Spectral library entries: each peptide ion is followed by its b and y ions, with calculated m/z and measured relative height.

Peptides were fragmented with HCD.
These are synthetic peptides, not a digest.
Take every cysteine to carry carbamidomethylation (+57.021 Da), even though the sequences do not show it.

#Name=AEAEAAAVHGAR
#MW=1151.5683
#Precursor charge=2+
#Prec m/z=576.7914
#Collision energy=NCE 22
Mass | relative abundance % | Ion
---: | ---: | ---:
476.752 | 100 | y10++
610.342 | 53 | y6
681.379 | 51 | y7
752.416 | 45 | y8
440.236 | 44 | y4
201.087 | 39 | b2
539.305 | 31 | y5
272.124 | 30 | b3
303.178 | 26 | y3
401.167 | 23 | b4
441.233 | 23 | y9++
543.241 | 22 | b6
952.496 | 22 | y10
472.204 | 21 | b5
614.278 | 21 | b7
850.405 | 18 | b9
881.459 | 16 | y9
713.346 | 15 | b8
541.273 | 14 | y11++
376.712 | 8 | y8++
175.119 | 6 | y1
978.464 | 5 | b11
246.156 | 4 | y2
341.193 | 2 | y7++
907.427 | 2 | b10
END

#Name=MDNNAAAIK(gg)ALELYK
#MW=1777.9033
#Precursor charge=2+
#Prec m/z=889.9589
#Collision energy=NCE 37
Mass | relative abundance % | Ion
---: | ---: | ---:
310.176 | 100 | y2
736.424 | 76 | y6
147.113 | 74 | y1
247.075 | 65 | b2
552.303 | 65 | y4
978.562 | 62 | y7
665.387 | 51 | y5
546.198 | 49 | b5
423.260 | 42 | y3
1233.720 | 39 | y10
1091.646 | 32 | y8
1162.683 | 32 | y9
361.118 | 27 | b3
475.161 | 24 | b4
END

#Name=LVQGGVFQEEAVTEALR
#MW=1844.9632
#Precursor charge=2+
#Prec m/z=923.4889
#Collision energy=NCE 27
Mass | relative abundance % | Ion
---: | ---: | ---:
1292.648 | 100 | y11
817.413 | 59 | y15++
589.330 | 53 | y5
1505.759 | 53 | y14
1017.521 | 51 | y9
1145.580 | 48 | y10
888.479 | 33 | y8
341.218 | 29 | b3
759.436 | 27 | y7
213.160 | 26 | b2
554.330 | 25 | b6
455.261 | 22 | b5
688.399 | 21 | y6
359.240 | 20 | y3
1448.738 | 18 | y13
488.283 | 15 | y4
1391.717 | 15 | y12
175.119 | 12 | y1
701.398 | 9 | b7
1633.818 | 9 | y15
288.203 | 8 | y2
398.240 | 7 | b4
646.828 | 7 | y11++
1257.647 | 7 | b12
829.457 | 6 | b8
866.947 | 6 | y16++
958.499 | 5 | b9
1158.579 | 4 | b11
753.383 | 3 | y14++
1087.542 | 2 | b10
END

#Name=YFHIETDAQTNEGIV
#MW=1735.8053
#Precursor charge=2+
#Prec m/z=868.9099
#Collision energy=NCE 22
Mass | relative abundance % | Ion
---: | ---: | ---:
753.828 | 100 | b13++
810.370 | 70 | b14++
725.318 | 40 | b12++
1105.495 | 23 | b9
1506.650 | 17 | b13
1206.543 | 16 | b10
977.436 | 11 | b8
231.170 | 9 | y2
632.325 | 9 | y6
1449.628 | 9 | b12
787.378 | 8 | y14++
906.399 | 8 | b7
1320.585 | 8 | b11
690.325 | 7 | b5
288.192 | 6 | y3
660.796 | 6 | b11++
417.234 | 5 | y4
531.277 | 5 | y5
791.372 | 5 | b6
448.198 | 4 | b3
561.282 | 4 | b4
760.384 | 4 | y7
118.086 | 2 | y1
553.251 | 2 | b9++
603.775 | 2 | b10++
831.421 | 1 | y8
1047.495 | 1 | y10
END

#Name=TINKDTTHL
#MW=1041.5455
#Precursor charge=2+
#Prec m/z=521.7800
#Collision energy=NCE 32
Mass | relative abundance % | Ion
---: | ---: | ---:
828.421 | 100 | y7
414.714 | 42 | y7++
586.283 | 33 | y5
215.139 | 32 | b2
269.161 | 31 | y2
471.256 | 25 | y4
714.378 | 25 | y6
774.399 | 11 | b7
456.233 | 10 | b8++
370.208 | 7 | y3
329.182 | 6 | b3
572.304 | 5 | b5
357.693 | 3 | y6++
673.352 | 3 | b6
911.458 | 3 | b8
941.505 | 3 | y8
132.102 | 2 | y1
END

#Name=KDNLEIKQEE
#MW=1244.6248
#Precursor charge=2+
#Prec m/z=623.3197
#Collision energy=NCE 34
Mass | relative abundance % | Ion
---: | ---: | ---:
533.257 | 100 | y4
713.383 | 89 | b6
148.060 | 64 | y1
600.299 | 60 | b5
549.793 | 51 | b9++
841.478 | 49 | b7
244.129 | 47 | b2
646.341 | 43 | y5
485.272 | 38 | b8++
405.162 | 32 | y3
471.256 | 28 | b4
775.383 | 23 | y6
277.103 | 19 | y2
358.172 | 19 | b3
1117.537 | 17 | y9
969.536 | 15 | b8
1002.510 | 13 | y8
888.467 | 9 | y7
421.243 | 4 | b7++
END

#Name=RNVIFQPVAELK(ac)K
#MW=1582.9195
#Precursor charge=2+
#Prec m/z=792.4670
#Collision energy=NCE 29
Mass | relative abundance % | Ion
---: | ---: | ---:
758.431 | 100 | b6
317.218 | 93 | y2
1154.632 | 76 | b10
1267.716 | 56 | b11
826.503 | 52 | y7
430.302 | 43 | y3
630.382 | 41 | y5
147.113 | 39 | y1
954.562 | 36 | y8
1437.821 | 31 | b12
1025.589 | 29 | b9
559.345 | 21 | y4
483.304 | 17 | b4
477.780 | 14 | b8++
577.819 | 12 | b10++
513.298 | 10 | b9++
1101.630 | 5 | y9
370.220 | 3 | b3
379.719 | 3 | b6++
1214.714 | 3 | y10
END

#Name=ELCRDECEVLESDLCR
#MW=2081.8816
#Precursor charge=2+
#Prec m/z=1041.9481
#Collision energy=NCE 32
Mass | relative abundance % | Ion
---: | ---: | ---:
448.234 | 100 | y3
1635.662 | 68 | b13
650.293 | 40 | y5
175.119 | 33 | y1
977.427 | 33 | y15++
892.419 | 30 | y7
674.293 | 22 | b5
991.488 | 22 | y8
1409.604 | 20 | y11
1433.604 | 20 | b11
1280.561 | 18 | y10
803.335 | 15 | b6
1092.408 | 15 | b8
1191.477 | 15 | b9
1304.561 | 15 | b10
1524.630 | 15 | y12
779.335 | 13 | y6
840.869 | 12 | y13++
243.134 | 8 | b2
335.150 | 8 | y2
1120.530 | 8 | y9
563.261 | 7 | y4
END

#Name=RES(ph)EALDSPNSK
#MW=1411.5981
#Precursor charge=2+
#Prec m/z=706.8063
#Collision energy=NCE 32
Mass | relative abundance % | Ion
---: | ---: | ---:
532.273 | 100 | y5
445.241 | 55 | y4
881.340 | 55 | b7
234.145 | 37 | y2
968.372 | 26 | b8
766.313 | 22 | b6
286.151 | 21 | b2
147.113 | 18 | y1
653.229 | 18 | b5
647.299 | 13 | y6
960.463 | 12 | y9
348.188 | 10 | y3
831.421 | 10 | y8
760.384 | 9 | y7
1179.468 | 9 | b10
582.192 | 6 | b4
453.149 | 3 | b3
484.690 | 3 | b8++
1127.462 | 3 | y10
1266.500 | 3 | b11
1065.425 | 1 | b9
END

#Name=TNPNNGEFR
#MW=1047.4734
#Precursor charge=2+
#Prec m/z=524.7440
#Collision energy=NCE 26
Mass | relative abundance % | Ion
---: | ---: | ---:
417.199 | 100 | y7++
833.390 | 72 | y7
216.098 | 26 | b2
736.337 | 6 | y6
508.251 | 5 | y4
622.294 | 5 | y5
322.187 | 4 | y2
474.220 | 3 | y8++
175.119 | 1 | y1
END

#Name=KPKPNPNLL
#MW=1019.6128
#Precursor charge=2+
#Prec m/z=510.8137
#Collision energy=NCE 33
Mass | relative abundance % | Ion
---: | ---: | ---:
776.441 | 100 | b7
388.724 | 72 | b7++
445.266 | 65 | b8++
565.346 | 51 | b5
226.155 | 49 | b2
892.525 | 48 | y8
245.186 | 42 | y2
889.525 | 29 | b8
132.102 | 25 | y1
456.282 | 25 | y4
667.377 | 23 | y6
354.250 | 18 | b3
795.472 | 15 | y7
331.703 | 14 | b6++
662.398 | 9 | b6
446.766 | 3 | y8++
END